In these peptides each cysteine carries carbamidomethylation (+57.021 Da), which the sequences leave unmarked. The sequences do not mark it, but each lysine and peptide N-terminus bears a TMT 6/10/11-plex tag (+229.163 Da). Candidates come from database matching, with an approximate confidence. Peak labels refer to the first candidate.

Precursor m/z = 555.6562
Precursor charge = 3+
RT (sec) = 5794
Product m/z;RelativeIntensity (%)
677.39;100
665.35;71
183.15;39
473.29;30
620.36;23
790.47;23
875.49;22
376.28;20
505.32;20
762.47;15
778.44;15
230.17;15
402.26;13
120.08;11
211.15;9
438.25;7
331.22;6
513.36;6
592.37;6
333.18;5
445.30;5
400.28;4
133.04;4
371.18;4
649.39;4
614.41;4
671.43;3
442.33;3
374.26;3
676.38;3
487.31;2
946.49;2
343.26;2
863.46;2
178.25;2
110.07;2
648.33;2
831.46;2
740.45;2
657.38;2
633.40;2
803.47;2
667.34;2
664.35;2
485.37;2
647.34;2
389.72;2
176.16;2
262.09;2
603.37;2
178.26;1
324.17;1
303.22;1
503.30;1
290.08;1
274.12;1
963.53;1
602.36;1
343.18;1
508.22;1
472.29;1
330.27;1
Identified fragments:
120.08 → imm(F)
133.04 → imm(C(cam))
183.15 → int. IP-CO
211.15 → int. IP
230.17 → whole tag
262.09 → int. CE-CO
274.12 → int. IC
290.08 → int. CE
303.22 → a1
324.17 → y3-H2O++
331.22 → b1
333.18 → y3++
371.18 → int. PIC
374.26 → a2
376.28 → y1
389.72 → y4++
402.26 → b2
438.25 → y5++
445.30 → a3
473.29 → b3
487.31 → y2-H2O
505.32 → y2
592.37 → a4
620.36 → b4
647.34 → y3-H2O
648.33 → y3-NH3
649.39 → a5
665.35 → y3
677.39 → b5
762.47 → a6
778.44 → y4
790.47 → b6
875.49 → y5
Putative IDs:
#1 TAAFGIPICEK, probability 99%
Elemental formula: C70[13C]8H127N15[15N]2O20S; Calculated mass: 1663.9373 Da; Error: +5.7 ppm; Share of listed intensity explained: 89%; Backbone bonds with an ion: 10 of 10; Protein match: ATP-dependent RNA helicase CshA (Dhaf_3118, B8G080); Protein positions: 58-68; Protein's organism: Desulfitobacterium hafniense; Neutral mass: 1663.947 Da; Residues the ladder does not order: none

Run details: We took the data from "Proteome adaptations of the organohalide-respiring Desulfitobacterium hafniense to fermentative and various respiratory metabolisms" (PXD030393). organism=Desulfitobacterium hafniense DCB-2. Conditions of this sample: strain: DCB-2; material: cells; extract: OFF-Gel peptide fraction; fraction: 05. Proteolysis was carried out with trypsin. Spectra from Orbitrap Fusion Lumos, fragmentation method HCD.